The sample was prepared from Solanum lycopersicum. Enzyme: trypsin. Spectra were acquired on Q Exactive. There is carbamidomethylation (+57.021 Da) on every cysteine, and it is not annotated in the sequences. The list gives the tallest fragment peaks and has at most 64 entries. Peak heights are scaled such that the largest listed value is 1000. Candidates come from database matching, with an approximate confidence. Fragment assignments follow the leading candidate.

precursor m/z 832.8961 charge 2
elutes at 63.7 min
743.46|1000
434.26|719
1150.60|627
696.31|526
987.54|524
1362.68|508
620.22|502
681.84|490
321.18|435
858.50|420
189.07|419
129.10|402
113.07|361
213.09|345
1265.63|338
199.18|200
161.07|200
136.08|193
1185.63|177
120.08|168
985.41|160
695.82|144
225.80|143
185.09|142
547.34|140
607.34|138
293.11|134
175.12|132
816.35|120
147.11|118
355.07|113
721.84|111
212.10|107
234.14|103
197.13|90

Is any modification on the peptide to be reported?
No, there is none to report.

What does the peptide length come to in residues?
Its length is 15 residues.

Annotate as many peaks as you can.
{"147.11": "y1", "234.14": "y2", "321.18": "y3", "434.26": "y4", "547.34": "y5", "743.46": "y7", "858.50": "y8", "987.54": "y9", "1150.60": "y10", "1265.63": "y11", "1362.68": "y12", "681.84": "y12²⁺", "189.07": "b2", "129.10": "y1-H2O", "161.07": "a2", "185.09": "internal-PD-CO", "197.13": "internal-PV", "212.10": "internal-NP", "213.09": "internal-PD", "293.11": "internal-YE", "620.22": "internal-PDYED", "136.08": "immonium Y"}

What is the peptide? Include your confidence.
GMNPDYEDPVILSSK, 99%

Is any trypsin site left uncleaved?
No missed sites.